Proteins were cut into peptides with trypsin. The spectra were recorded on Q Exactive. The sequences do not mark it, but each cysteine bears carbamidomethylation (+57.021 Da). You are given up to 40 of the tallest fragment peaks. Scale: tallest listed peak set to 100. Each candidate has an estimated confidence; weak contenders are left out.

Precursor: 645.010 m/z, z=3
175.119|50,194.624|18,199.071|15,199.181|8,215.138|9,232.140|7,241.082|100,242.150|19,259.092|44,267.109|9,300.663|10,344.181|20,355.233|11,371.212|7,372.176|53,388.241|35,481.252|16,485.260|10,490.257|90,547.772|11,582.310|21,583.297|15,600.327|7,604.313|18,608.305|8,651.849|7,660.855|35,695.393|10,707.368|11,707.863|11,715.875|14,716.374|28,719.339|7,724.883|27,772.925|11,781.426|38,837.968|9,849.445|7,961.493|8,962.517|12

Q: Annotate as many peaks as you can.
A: {"175.119": "y1+ +R", "388.241": "y3+ +GR", "194.624": "y3++", "600.327": "y5+ +PD", "300.663": "y5++", "490.257": "y8++ +HEI", "547.772": "y9++ +D", "604.313": "y10++ +I", "660.855": "y11++ +L", "724.883": "y12++ +Q", "781.426": "y13++ +L", "837.968": "y14++ +L", "259.092": "b2+ +(+42.01)-SE", "372.176": "b3+ +L", "485.260": "b4+ +L", "715.875": "b12++", "371.212": "y3-NH3+", "582.310": "y5-H2O+", "583.297": "y5-NH3+", "695.393": "y6-H2O+", "961.493": "y8-H2O+", "481.252": "y8-H2O++", "651.849": "y11-H2O++", "716.374": "y12-NH3++", "241.082": "b2-H2O+", "707.368": "b12-NH3++", "344.181": "a3+", "242.150": "int LQ", "267.109": "int HE", "355.233": "int LLQ", "707.863": "b12-NH3++ isotope"}

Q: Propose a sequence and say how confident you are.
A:
#1 (+42.01)-SELLQLIDHEIPDGRR (99%)

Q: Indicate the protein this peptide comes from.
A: t-SNARE coiled-coil homology domain-containing protein (DPMN_079587, A0A9D3YU16), residues 2 to 17.

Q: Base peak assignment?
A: The annotation at m/z 241.082 is b2-H2O+, which stands for the first 2 residues (SE), charge 1+ after loss of water.

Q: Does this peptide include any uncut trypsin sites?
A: 1 altogether: after R15.